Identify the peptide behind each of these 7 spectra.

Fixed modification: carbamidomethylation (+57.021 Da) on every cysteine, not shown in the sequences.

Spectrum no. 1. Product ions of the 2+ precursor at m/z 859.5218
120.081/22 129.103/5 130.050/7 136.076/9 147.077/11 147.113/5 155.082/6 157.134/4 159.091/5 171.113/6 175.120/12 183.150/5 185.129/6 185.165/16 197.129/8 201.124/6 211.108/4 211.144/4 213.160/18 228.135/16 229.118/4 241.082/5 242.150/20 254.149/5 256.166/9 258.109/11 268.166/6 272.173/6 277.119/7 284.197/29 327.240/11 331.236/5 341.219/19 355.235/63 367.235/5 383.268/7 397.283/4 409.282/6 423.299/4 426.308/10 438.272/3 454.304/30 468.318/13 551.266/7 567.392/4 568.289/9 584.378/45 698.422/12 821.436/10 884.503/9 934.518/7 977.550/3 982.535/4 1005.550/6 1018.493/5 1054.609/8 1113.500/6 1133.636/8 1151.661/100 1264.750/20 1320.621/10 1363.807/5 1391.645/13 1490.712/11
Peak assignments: {"147.113": "y1+", "331.236": "y3+", "584.378": "y6+", "698.422": "y7+", "884.503": "y8+", "1054.609": "y10+", "1151.661": "y11+", "1264.750": "y12+", "1363.807": "y13+", "213.160": "b2+", "284.197": "b3+", "355.235": "b4+", "454.304": "b5+", "567.392": "b6+", "129.103": "y1-H2O+", "201.124": "y2-NH3+", "185.165": "a2+", "327.240": "a4+", "426.308": "a5+", "155.082": "int PG", "157.134": "int IA-CO", "171.113": "int AV", "183.150": "int LP-CO", "185.129": "int IA", "211.144": "int LP", "242.150": "int AAV", "254.149": "int PGV", "256.166": "int IAA", "268.166": "int LPG", "341.219": "int GVLA", "367.235": "int VLPG", "438.272": "int PGVLA", "568.289": "int PGLWN", "159.091": "imm W"}
Sequence: VIAAVLPGLWNPGVLAK, firm, 99%

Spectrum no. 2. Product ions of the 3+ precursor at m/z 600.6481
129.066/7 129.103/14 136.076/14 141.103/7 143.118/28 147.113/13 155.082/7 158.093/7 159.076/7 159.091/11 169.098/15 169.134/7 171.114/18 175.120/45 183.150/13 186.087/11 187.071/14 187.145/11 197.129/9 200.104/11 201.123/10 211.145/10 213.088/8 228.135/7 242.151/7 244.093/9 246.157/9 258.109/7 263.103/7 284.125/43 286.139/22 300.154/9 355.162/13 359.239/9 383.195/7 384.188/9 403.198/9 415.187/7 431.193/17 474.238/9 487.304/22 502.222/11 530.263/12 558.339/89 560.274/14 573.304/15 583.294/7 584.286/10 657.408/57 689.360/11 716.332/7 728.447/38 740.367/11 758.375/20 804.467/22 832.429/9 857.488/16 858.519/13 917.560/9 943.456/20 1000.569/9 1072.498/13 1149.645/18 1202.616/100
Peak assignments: {"175.120": "y1+", "246.157": "y2+", "359.239": "y3+", "487.304": "y4+", "558.339": "y5+", "657.408": "y6+", "728.447": "y7+", "857.488": "y8+", "211.145": "b2+", "560.274": "b5+", "758.375": "b7+", "943.456": "b9+", "1072.498": "b10+", "158.093": "y1-NH3+", "740.367": "b7-H2O+", "183.150": "a2+", "242.151": "int AVA", "286.139": "int SPT", "300.154": "int EAV", "384.188": "int PTGQ"}
Sequence: LPDFSPTGQEAVAQLAR, firm, 99%

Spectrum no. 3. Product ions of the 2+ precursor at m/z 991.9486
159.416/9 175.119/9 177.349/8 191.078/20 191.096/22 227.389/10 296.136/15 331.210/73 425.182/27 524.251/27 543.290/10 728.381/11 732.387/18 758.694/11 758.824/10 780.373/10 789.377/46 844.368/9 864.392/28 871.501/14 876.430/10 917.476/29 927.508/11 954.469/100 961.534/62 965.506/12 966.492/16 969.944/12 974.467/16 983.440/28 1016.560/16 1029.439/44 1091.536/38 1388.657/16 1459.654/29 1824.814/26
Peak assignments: {"175.119": "y1+", "331.210": "y3+", "543.290": "y5+", "728.381": "y7+", "954.469": "y9+", "1091.536": "y10+", "1459.654": "y13+", "1824.814": "y16+", "296.136": "b3+", "425.182": "b4+", "524.251": "b5+", "1029.439": "b9+", "983.440": "precursor-NH3++"}
Sequence: TGHEVACHHPENAPDGVR, firm, 99%

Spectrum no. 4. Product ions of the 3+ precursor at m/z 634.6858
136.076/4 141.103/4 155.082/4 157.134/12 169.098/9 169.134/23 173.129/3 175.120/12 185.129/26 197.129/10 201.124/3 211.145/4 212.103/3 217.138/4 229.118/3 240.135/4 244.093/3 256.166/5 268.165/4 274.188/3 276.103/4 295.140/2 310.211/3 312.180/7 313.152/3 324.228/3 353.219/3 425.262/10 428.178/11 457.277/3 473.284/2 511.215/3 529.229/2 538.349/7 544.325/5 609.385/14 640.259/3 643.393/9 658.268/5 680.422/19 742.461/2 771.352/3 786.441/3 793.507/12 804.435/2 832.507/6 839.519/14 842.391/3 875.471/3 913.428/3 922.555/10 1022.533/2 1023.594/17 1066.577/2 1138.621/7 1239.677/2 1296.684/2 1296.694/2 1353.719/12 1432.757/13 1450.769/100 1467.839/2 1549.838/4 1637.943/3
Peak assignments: {"175.120": "y1+", "312.180": "y2+", "425.262": "y3+", "538.349": "y4+", "609.385": "y5+", "680.422": "y6+", "793.507": "y7+", "922.555": "y8+", "1023.594": "y9+", "1138.621": "y10+", "1239.677": "y11+", "1296.694": "y12+", "1353.719": "y13+", "1450.769": "y14+", "1549.838": "y15+", "185.129": "b2+", "256.166": "b3+", "353.219": "b4+", "1432.757": "y14-H2O+", "157.134": "a2+", "141.103": "int AP-CO", "155.082": "int PG", "169.098": "int AP", "169.134": "int PV-CO", "197.129": "int PV", "212.103": "int PGG", "240.135": "int AAP", "268.165": "int APV", "313.152": "int PGGT", "428.178": "int PGGTD", "529.229": "int PGGTDT"}
Sequence: LAAPVPGGTDTELAALLHR, firm, 99%

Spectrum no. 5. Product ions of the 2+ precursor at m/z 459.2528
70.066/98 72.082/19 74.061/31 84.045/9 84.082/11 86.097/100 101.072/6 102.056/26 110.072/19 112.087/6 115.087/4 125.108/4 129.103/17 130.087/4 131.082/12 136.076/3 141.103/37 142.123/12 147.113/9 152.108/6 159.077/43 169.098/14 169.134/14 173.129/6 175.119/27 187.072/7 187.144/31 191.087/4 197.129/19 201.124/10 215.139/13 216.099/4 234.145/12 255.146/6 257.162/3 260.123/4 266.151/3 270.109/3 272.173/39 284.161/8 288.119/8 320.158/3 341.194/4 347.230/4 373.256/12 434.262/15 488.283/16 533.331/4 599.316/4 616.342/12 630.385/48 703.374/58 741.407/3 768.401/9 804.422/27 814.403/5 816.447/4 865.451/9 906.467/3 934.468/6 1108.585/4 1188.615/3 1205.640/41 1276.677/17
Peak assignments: {"147.113": "y1+", "234.145": "y2+", "347.230": "y3+", "434.262": "y4+", "533.331": "y5+", "630.385": "y6+", "816.447": "y8+", "159.077": "b2+", "288.119": "b3+", "129.103": "y1-H2O+", "130.087": "y1-NH3+", "270.109": "b3-H2O+", "74.061": "a1+", "131.082": "a2+", "260.123": "a3+", "169.134": "int PV-CO", "173.129": "int SL-CO", "187.072": "int GE", "197.129": "int PV", "201.124": "int SL", "266.151": "int PVS-H2O", "284.161": "int PVS", "70.066": "imm P", "72.082": "imm V", "84.045": "imm E-H2O", "84.082": "imm K-NH3", "86.097": "imm L/I", "102.056": "imm E"}
Sequence: TGEPVSLSK, firm, 99%

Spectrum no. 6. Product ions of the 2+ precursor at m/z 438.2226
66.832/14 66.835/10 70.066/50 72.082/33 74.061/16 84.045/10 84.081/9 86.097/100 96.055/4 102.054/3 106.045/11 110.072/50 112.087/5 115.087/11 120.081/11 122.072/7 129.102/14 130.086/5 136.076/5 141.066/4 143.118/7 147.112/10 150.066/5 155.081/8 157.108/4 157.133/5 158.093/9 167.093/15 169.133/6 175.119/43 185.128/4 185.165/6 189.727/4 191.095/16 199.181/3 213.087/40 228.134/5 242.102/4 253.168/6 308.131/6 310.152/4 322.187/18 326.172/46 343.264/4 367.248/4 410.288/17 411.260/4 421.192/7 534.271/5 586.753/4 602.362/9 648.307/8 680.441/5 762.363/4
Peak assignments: {"175.119": "y1+", "322.187": "y2+", "534.271": "y4+", "648.307": "y5+", "762.363": "y6+", "228.134": "b2+", "157.108": "y1-H2O+", "158.093": "y1-NH3+", "70.066": "imm P", "86.097": "imm L/I", "112.087": "imm R-NH3", "120.081": "imm F"}
Sequence: LNNPDFR, firm, 98%

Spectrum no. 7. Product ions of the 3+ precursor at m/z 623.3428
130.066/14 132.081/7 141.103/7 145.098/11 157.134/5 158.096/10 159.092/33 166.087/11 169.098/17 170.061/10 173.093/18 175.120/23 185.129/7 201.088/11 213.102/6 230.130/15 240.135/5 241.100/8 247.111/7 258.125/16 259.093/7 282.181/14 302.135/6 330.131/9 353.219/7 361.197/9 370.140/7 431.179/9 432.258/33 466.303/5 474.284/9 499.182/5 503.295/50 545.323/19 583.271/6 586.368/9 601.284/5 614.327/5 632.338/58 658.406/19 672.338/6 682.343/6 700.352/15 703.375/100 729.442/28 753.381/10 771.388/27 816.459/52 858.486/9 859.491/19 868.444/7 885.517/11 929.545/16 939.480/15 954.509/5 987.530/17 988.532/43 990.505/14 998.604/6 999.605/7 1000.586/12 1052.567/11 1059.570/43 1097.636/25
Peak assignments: {"175.120": "y1+", "432.258": "y4+", "503.295": "y5+", "632.338": "y6+", "703.375": "y7+", "816.459": "y8+", "929.545": "y9+", "1000.586": "y10+", "1097.636": "y11+", "173.093": "b2+", "302.135": "b3+", "431.179": "b4+", "601.284": "b6+", "700.352": "b7+", "771.388": "b8+", "868.444": "b9+", "939.480": "b10+", "1052.567": "b11+", "614.327": "y6-H2O+", "583.271": "b6-H2O+", "682.343": "b7-H2O+", "753.381": "b8-H2O+", "145.098": "a2+", "141.103": "int AP-CO", "157.134": "int AL-CO", "169.098": "int AP", "185.129": "int AL", "201.088": "int AE", "240.135": "int APA", "259.093": "int EE", "282.181": "int PAL", "330.131": "int AEE", "353.219": "int APAL", "466.303": "int PALLA"}
Sequence: TAEELGVAPALLAEAGTVR, firm, 99%

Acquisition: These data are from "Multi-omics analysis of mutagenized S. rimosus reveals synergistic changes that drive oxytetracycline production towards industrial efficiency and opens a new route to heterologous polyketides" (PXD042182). This sample is of Streptomyces rimosus subsp. rimosus origin. Protease for the digest: trypsin. Spectra from Q Exactive HF. Peaks come from MaxQuant's processed lists, in which most multiply charged fragments are given as 1+.